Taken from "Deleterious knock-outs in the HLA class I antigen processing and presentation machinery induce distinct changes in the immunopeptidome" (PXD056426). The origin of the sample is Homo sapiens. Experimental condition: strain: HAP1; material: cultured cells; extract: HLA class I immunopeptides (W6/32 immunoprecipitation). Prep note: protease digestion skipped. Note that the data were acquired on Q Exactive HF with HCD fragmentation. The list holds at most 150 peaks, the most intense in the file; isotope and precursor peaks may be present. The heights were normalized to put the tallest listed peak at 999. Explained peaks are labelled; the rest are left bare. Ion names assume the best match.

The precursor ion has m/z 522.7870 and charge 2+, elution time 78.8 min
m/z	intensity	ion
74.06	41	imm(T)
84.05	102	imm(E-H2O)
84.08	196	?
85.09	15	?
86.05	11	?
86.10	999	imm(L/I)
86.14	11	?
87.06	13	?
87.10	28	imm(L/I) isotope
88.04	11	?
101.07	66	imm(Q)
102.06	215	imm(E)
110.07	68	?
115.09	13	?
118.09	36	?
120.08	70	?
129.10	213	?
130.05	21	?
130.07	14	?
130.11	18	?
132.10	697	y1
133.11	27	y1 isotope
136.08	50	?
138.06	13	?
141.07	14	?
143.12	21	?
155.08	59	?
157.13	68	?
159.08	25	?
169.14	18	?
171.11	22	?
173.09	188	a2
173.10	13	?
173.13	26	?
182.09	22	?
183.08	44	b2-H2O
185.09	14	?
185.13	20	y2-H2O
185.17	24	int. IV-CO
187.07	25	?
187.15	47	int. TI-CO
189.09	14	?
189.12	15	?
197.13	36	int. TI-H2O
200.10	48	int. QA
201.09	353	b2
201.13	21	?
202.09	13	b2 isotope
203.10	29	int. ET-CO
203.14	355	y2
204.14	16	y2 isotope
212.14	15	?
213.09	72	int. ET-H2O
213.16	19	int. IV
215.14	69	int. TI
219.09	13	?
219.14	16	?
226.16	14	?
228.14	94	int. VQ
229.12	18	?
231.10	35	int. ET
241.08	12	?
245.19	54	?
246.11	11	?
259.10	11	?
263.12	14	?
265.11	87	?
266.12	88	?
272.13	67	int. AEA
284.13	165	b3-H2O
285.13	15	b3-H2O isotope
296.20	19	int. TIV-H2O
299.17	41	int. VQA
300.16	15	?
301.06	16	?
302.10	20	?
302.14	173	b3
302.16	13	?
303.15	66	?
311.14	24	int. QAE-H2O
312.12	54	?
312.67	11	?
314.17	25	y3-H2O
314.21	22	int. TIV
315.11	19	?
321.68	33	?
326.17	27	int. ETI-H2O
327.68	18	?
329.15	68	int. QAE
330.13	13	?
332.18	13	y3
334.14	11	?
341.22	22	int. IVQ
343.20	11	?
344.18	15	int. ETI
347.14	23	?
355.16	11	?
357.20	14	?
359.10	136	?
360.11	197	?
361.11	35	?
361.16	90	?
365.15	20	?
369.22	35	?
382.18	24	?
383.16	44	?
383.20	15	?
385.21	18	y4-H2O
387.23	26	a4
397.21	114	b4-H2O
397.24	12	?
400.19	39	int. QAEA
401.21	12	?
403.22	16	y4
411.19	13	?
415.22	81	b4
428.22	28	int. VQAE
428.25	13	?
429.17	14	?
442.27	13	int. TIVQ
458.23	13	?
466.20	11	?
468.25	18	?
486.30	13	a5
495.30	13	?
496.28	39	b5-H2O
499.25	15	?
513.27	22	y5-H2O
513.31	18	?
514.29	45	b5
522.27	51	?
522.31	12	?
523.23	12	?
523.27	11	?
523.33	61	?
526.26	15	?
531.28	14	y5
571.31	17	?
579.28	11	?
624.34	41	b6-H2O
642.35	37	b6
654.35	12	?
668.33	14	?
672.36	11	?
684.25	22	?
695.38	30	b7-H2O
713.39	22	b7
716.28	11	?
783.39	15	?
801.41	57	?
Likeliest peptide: AETIVQAEAL
Match probability: 99%
Other candidates: none
PTMs: none
Molecular formula: C45H77N11O17
Monoisotopic mass: 1043.5499 Da
Precursor mass error: +9.1 ppm
Share of listed intensity explained: 63%
Bonds covered: 8 of 9
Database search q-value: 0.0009
Precursor neutral mass: 1043.559 Da
Order taken from the database: A1-E2